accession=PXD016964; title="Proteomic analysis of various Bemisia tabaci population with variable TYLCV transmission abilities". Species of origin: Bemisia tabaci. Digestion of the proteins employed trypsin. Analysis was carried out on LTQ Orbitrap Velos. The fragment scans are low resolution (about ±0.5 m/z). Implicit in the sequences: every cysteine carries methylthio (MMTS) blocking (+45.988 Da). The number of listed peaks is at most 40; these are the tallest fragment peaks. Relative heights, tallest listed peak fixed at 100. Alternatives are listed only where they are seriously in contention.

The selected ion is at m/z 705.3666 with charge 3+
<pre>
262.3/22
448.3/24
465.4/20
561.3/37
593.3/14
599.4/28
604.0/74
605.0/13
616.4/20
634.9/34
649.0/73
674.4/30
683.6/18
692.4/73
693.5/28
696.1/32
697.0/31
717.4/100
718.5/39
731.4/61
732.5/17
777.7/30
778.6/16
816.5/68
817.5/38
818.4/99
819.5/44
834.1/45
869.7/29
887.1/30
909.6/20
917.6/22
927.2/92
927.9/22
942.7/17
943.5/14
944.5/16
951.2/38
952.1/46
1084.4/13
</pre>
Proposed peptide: IVEVDKHVGCAVSGLIADSR
Assignment confidence: 0.90
Theoretical neutral mass: 2113.0660 Da
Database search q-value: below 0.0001
Protein match: Proteasome subunit alpha type (BEMITA_LOCUS10551, A0A9P0AHK7)
Position in protein: 67-86
Organism: Bemisia tabaci
Precursor neutral mass: 2113.078 Da
Stretches of unproven order: I1-V2, V4-A11, S19-R20
Fragment ions: 818.4 [y8] | 927.2 [b18^2+] | 649.0 [b12^2+] | 692.4 [b13^2+] | 731.4 [y7] | 834.1 [b16^2+] | 819.5 [y8 isotope] | 951.2 [y18^2+] | 561.3 [y5] | 634.9 [y18^3+] | 887.1 [y17^2+] | 674.4 [y6] | 777.7 [b15^2+] | 869.7 [b17^2+] | 599.4 [b11^2+] | 448.3 [y4] | 917.6 [y9] | 262.3 [y2] | 683.6 [b13-H2O^2+] | 942.7 [y18-H2O^2+] | 732.5 [y7 isotope]